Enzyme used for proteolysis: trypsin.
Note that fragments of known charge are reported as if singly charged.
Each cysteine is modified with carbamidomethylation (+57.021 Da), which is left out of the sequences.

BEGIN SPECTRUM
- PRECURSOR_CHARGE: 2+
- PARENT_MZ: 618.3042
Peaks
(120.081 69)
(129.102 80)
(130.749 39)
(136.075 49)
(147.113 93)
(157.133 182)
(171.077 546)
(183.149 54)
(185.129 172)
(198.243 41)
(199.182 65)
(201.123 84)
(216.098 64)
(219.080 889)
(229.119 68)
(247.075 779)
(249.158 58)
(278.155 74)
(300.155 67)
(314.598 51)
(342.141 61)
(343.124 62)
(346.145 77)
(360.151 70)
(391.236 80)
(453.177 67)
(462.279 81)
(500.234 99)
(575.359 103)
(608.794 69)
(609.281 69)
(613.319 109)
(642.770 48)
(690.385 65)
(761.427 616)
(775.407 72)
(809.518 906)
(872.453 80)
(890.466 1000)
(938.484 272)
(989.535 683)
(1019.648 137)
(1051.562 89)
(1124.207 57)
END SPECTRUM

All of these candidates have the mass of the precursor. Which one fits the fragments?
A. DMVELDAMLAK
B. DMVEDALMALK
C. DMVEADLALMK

The answer is C.

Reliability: 0.99
Annotated peaks: 129.102 = y1-H2O, 147.113 = y1, 157.133 = LA-CO internal, 185.129 = LA internal, 201.123 = VE-CO internal, 219.080 = a2, 229.119 = VE internal, 247.075 = b2, 278.155 = y2, 300.155 = VEA internal, 346.145 = b3, 391.236 = y3, 462.279 = y4, 575.359 = y5, 690.385 = y6, 761.427 = y7, 872.453 = y8-H2O, 890.466 = y8, 989.535 = y9